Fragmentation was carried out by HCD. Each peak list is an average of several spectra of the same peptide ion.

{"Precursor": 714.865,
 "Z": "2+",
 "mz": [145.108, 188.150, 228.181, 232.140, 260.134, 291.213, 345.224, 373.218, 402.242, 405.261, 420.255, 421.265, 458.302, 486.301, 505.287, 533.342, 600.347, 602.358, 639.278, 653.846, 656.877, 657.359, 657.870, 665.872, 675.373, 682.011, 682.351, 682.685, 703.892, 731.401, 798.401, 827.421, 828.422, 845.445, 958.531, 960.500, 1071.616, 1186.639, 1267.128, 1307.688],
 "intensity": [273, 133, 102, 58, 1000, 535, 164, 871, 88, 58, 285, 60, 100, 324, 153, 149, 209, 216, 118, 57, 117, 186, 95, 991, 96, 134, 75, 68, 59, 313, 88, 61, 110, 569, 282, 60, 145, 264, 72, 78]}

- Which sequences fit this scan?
  - [iTRAQ4plex]-DIINES[Phospho]IEK[iTRAQ4plex], probability 99%

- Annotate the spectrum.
  145.108 = whole tag; 232.140 = a1; 260.134 = b1; 291.213 = y1; 345.224 = a2; 373.218 = b2; 402.242 = y2-H2O; 420.255 = y2; 421.265 = y2 isotope; 458.302 = a3; 486.301 = b3; 533.342 = y3; 600.347 = b4; 602.358 = y4-H3PO4; 665.872 = parent-H3PO4^2+; 731.401 = y5-H3PO4; 798.401 = b6-H3PO4; 845.445 = y6-H3PO4; 958.531 = y7-H3PO4; 1071.616 = y8-H3PO4

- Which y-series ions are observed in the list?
  y1, y2 and y3.

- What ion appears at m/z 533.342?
  The ion y3 gives the peak at m/z 533.342; it corresponds to the last 3 residues (IEK), charge 1+.

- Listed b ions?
  b1, b2, b3 and b4.